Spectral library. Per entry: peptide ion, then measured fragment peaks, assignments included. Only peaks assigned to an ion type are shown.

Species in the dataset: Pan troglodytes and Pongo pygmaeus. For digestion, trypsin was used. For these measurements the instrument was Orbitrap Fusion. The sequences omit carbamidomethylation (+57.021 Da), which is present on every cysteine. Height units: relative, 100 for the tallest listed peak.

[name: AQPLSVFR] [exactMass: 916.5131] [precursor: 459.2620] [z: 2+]
质荷比	相对强度	归属
120.083	3	imm(F)
172.108	1	a2
175.118	3	y1
183.076	10	b2-NH3
187.108	2	internal SV
200.102	20	b2
421.254	1	y3
508.286	13	y4
718.425	100	y6
829.455	2	y7-NH3
How sure: 0.99